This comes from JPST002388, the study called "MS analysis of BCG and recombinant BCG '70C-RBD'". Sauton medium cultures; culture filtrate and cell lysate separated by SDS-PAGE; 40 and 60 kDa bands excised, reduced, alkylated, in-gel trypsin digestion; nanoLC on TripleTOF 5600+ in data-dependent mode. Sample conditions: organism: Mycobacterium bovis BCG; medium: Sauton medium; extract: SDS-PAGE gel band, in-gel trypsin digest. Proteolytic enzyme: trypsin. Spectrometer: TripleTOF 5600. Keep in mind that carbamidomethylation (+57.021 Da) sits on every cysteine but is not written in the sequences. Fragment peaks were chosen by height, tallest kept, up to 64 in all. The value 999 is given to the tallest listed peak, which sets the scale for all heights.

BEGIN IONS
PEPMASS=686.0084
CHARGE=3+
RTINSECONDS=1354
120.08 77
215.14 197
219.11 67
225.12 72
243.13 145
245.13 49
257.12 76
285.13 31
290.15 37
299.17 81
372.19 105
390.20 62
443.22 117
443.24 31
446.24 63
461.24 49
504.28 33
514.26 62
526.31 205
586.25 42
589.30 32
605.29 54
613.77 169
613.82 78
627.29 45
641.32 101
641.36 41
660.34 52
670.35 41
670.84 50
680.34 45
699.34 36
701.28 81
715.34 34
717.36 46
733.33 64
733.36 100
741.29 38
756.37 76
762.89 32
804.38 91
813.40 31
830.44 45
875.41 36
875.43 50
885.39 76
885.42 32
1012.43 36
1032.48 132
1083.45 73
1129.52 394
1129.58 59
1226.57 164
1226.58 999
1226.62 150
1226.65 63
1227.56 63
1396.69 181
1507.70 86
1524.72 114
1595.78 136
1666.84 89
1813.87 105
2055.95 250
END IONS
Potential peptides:
- ELFAAQGLPPFEDDHITR	0.99
Modified residues: none
Chemical formula: C93H138N24O29
Precursor error: -1.4 ppm
Residues whose order the peaks leave open: E1-L2, H15-R18
Peak labels:
ion	m/z
y10	1226.58
y9	1129.52
y4	526.31
a2	215.14
y12	1396.69
b2	243.13
y14	1595.78
y8	1032.48
y7^2	443.22
y13	1524.72
y16	1813.87
b3-H2O	372.19
y5	641.32
y15	1666.84
y13-NH3	1507.70
internal-QGL	299.17
internal-PPFEDD	701.28
internal-AQG	257.12
y6	756.37
b2-H2O	225.12
internal-FA	219.11
b3	390.20
b5-H2O	514.26
y10-NH3^2	605.29
b6	660.34
internal-PF	245.13
b4	461.24
b7	717.36
b8	830.44
p-NH3^3	680.34
internal-PPFED	586.25
y11^2	670.35
internal-PFEDDH	741.29
internal-FAA	290.15
b7-H2O	699.34
y13^2	762.89
y7	885.42
b8-NH3	813.40